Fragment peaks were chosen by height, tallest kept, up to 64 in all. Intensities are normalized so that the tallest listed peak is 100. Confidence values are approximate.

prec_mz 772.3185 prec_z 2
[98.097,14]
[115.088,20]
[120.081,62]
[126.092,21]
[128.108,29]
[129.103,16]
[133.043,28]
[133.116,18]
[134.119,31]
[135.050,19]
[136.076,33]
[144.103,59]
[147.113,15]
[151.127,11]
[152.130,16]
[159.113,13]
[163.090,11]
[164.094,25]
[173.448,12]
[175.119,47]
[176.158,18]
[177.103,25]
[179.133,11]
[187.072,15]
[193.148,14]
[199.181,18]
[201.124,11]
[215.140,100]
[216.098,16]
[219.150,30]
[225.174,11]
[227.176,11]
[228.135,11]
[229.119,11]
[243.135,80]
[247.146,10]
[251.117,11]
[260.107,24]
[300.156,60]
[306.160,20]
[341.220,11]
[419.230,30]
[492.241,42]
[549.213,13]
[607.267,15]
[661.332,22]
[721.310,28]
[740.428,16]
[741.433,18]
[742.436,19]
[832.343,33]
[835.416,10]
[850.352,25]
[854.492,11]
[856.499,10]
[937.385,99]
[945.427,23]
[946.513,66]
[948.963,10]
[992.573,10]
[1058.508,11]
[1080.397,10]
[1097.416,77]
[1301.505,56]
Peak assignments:
* 175.119 = y1
* 306.160 = y2
* 492.241 = y3
* 607.267 = y4
* 721.310 = y5
* 850.352 = y6
* 1097.416 = y8
* 549.213 = y8++
* 1301.505 = y10
* 243.135 = b2
* 300.156 = b3
* 832.343 = y6-H2O
* 1080.397 = y8-NH3
* 215.140 = a2
* 187.072 = internal EG
* 120.081 = imm(F)
* 133.043 = imm(C(cam))
Proposed peptide: LEGFC[Carbamidomethyl]SENDWMR
Chance of being right: 99%
Modifications: carbamidomethylation on C5
Mass error: -0.5 ppm
Backbone bonds with an ion: 9 of 11
Neutral mass: 1542.622 Da
Order taken from the database: L1-E2, C5-S6

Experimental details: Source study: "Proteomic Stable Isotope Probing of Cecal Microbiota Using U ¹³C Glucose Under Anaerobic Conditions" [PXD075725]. Proteolysis was carried out with trypsin. Instrument = Orbitrap Fusion Lumos; fragmentation = HCD.